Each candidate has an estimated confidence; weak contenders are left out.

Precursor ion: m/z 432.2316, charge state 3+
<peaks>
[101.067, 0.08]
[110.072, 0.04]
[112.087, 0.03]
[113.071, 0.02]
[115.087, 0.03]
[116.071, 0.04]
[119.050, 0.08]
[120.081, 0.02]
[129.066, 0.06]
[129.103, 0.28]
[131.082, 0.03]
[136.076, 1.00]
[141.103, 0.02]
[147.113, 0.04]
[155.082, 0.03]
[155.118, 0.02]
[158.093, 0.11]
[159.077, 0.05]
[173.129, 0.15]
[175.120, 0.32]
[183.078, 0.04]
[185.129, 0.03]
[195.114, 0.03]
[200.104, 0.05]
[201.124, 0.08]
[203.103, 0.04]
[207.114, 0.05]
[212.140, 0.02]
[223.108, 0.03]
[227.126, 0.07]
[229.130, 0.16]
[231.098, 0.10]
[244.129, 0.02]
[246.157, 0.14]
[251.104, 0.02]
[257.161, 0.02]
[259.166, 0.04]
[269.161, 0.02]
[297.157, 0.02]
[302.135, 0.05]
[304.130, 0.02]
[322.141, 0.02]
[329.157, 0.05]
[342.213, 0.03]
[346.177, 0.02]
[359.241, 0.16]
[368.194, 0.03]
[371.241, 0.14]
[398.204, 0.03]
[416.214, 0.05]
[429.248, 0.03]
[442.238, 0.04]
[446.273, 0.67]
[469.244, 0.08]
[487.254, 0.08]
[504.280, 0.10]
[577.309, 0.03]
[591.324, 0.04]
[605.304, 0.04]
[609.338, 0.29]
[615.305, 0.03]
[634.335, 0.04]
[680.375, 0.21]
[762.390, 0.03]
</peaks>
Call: GKTEAQAYSLAR, 99%
Molecular formula: C55H91N17O19 | Theoretical neutral mass: 1293.6677 Da | Cleavages seen: 8 of 11 | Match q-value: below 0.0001 | Measured neutral mass: 1293.673 Da | Order not fixed by the main ion series: G1-E4
Explained peaks: 112.09 (R-NH3 immonium), 136.08 (Y immonium), 158.09 (y1-NH3), 173.13 (internal-SL-CO), 175.12 (y1), 185.13 (internal-LA), 200.10 (internal-AQ), 201.12 (internal-SL), 203.10 (internal-TE-CO), 223.11 (internal-YS-CO), 229.13 (y2-NH3), 231.10 (internal-TE), 244.13 (b5++), 246.16 (y2), 251.10 (internal-YS), 269.16 (b3-H2O), 302.14 (internal-TEA), 304.13 (internal-AYS-H2O), 322.14 (internal-AYS), 342.21 (y3-NH3), 359.24 (y3), 398.20 (b4-H2O), 416.21 (b4), 429.25 (y4-NH3), 446.27 (y4), 469.24 (b5-H2O), 487.25 (b5), 591.32 (y5-H2O), 609.34 (y5), 615.31 (b6), 680.38 (y6)

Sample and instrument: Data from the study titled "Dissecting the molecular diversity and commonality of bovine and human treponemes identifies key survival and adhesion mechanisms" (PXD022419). Conditions of this sample: material: cell pellet. The digesting enzyme was trypsin. Spectra were acquired on Q Exactive.